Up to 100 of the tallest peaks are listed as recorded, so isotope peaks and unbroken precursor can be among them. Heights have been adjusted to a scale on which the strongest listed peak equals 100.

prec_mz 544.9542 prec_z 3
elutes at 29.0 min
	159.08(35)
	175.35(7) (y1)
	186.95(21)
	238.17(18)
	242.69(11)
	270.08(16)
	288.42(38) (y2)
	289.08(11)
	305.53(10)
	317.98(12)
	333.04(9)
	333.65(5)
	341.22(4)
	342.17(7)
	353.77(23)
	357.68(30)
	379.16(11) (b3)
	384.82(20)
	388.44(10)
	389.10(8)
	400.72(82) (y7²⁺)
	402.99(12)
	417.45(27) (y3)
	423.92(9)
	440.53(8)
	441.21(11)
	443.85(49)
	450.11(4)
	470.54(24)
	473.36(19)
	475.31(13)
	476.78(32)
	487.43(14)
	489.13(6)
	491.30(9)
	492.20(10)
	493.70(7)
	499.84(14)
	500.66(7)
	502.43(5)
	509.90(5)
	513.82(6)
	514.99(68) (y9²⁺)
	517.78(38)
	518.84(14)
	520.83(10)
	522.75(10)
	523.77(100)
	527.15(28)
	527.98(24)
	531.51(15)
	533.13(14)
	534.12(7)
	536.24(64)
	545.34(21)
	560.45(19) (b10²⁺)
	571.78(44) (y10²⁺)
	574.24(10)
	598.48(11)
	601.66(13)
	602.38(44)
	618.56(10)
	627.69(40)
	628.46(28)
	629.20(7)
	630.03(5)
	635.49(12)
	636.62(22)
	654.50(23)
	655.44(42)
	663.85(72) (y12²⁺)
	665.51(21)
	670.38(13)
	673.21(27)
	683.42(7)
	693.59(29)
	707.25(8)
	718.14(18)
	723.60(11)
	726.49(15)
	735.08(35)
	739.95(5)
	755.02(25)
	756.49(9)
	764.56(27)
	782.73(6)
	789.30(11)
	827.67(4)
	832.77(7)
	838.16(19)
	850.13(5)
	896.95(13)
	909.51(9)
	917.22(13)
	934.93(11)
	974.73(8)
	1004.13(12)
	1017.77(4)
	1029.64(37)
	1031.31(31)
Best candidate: M[+15.9949]C[+57.0215]AILLDTKGPEIR (confident)
Chemical formula: C69H121N19O22S2
Theoretical neutral mass: 1631.8375 Da
Mass error: +2.0 ppm
Bond coverage: 9 of 13
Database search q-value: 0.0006
Source protein: Pyruvate kinase (C8U37_10753, A0A2T5ILI6)
Location: 60-73
Species: Trichococcus patagoniensis
Measured neutral mass: 1631.841 Da

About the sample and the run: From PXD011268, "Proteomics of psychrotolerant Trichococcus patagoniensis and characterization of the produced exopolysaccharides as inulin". Sampled organism(s): Trichococcus patagoniensis. Recorded for this sample: strain: DSM 18806T; material: cells; treatment: growth at 30 °C; extract: French press lysate, in-gel tryptic digest; fraction: gel slice a. Proteolysis was carried out with trypsin. Spectra were acquired by CID fragmentation; the instrument was LTQ Orbitrap. Fragment tolerance: 0.5 m/z.